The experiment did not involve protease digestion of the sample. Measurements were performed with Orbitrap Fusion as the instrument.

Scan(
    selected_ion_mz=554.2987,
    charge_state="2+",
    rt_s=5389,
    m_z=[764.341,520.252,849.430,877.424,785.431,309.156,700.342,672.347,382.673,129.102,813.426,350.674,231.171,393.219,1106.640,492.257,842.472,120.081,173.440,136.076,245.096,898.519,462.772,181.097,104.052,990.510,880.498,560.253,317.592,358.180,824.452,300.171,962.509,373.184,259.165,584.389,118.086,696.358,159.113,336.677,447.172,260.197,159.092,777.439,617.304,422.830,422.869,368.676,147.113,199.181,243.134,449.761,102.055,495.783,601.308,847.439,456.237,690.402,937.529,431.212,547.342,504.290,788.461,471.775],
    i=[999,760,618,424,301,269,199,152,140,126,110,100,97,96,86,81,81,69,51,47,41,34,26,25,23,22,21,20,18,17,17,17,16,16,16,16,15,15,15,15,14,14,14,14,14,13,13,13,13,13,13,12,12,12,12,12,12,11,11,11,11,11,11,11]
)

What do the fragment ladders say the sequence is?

In neutral form, the 2+ precursor at m/z 554.2987 has a mass of 1106.583 Da.

b series, N-terminal residue first, counted from a proton (1.007):
b ion 373.184: +372.177 = a mass that would fit W + W
b ion 520.252: +147.068 = F
b ion 617.304: +97.052 = P
b ion 764.341: +147.037 = M(+15.99)
b ion 877.424: +113.083 = L/I
b ion 990.510: +113.086 = L/I
Interval from the last b ion to the full peptide (MH+ less H2O): 99.07 = V

Result: [372.177]FPM[Oxidation]LLV, incomplete where a mass is shown. L stands for leucine or isoleucine, which have the same mass.

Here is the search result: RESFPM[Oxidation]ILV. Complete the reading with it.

RES weighs 372.176, for the gap of 372.177.
The peptide's calculated mass is 1106.579 Da.

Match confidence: near certain, 99%
Assigned peaks: 102.055 is imm E; 104.052 is imm M; 118.086 is y1; 120.081 is imm F; 231.171 is y2; 245.096 is internal-PM[Oxidation]; 309.156 is b5++; 358.180 is internal-PM[Oxidation]I; 373.184 is b3; 382.673 is b6++; 492.257 is a4; 520.252 is b4; 617.304 is b5; 700.342 is b6-CH4SO; 764.341 is b6; 813.426 is b7-CH4SO; 849.430 is a7; 877.424 is b7; 962.509 is a8; 990.510 is b8